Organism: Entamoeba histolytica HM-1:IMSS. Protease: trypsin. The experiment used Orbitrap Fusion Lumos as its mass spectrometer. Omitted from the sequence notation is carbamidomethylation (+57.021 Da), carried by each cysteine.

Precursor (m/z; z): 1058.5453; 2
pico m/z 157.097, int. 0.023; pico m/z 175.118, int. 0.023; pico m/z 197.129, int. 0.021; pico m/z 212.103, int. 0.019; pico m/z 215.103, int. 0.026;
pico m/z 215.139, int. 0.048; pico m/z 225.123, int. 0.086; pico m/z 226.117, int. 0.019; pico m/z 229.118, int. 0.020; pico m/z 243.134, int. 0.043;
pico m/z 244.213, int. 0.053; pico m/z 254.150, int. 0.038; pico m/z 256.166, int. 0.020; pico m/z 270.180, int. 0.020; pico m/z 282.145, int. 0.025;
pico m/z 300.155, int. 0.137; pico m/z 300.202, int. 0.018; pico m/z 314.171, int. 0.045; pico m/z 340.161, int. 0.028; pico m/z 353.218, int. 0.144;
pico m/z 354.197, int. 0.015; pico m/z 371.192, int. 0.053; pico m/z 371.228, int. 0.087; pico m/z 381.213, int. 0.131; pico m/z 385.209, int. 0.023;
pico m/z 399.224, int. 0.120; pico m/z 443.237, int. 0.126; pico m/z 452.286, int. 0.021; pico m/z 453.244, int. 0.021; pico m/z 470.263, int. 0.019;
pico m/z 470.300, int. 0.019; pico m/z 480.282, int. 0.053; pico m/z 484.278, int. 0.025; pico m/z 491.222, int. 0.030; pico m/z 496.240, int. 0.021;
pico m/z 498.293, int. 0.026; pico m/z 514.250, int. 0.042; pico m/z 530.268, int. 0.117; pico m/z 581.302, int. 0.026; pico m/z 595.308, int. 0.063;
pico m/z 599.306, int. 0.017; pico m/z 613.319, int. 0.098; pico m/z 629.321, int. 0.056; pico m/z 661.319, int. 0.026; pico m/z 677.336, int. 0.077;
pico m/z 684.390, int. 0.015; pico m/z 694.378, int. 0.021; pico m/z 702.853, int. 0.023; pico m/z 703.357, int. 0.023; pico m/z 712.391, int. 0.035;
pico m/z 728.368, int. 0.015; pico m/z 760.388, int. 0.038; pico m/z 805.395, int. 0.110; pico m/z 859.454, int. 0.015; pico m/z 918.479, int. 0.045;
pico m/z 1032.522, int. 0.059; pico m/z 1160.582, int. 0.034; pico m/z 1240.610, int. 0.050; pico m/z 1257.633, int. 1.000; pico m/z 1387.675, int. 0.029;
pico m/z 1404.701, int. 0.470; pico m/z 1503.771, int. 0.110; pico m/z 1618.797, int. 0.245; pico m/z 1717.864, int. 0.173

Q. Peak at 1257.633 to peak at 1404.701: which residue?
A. Delta = 147.068; match: phenylalanine (F) (residue mass 147.068).

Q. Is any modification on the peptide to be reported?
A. No.

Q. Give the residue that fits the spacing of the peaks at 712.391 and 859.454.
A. They sit 147.063 apart, and that matches phenylalanine (F) (residue mass 147.068).

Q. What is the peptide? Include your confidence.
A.
#1 ELGVVDVFPQNIQFSPNGR (confidence 0.99)

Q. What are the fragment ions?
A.
157.097,internal-GV
175.118,y1
212.103,internal-PN
215.103,internal-VD
215.139,a2
225.123,b2-H2O
226.117,internal-PQ
243.134,b2
256.166,internal-GVV
270.180,internal-LGV
282.145,b3-H2O
300.155,b3
314.171,internal-VVD
340.161,internal-PQN
371.192,internal-GVVD
371.228,a4
381.213,b4-H2O
399.224,b4
443.237,y4
453.244,internal-PQNI
470.300,a5
480.282,b5-H2O
498.293,b5
530.268,y5
581.302,internal-PQNIQ
595.308,b6-H2O
613.319,b6
629.321,y11^2+
677.336,y6
684.390,a7
694.378,b7-H2O
702.853,y12^2+
703.357,y12^2+ iso1
712.391,b7
728.368,internal-PQNIQF
805.395,y7
859.454,b8
918.479,y8
1032.522,y9
1160.582,y10
1240.610,y11-NH3
1257.633,y11
1387.675,y12-NH3
1404.701,y12
1503.771,y13
1618.797,y14
1717.864,y15

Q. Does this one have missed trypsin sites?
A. None were missed.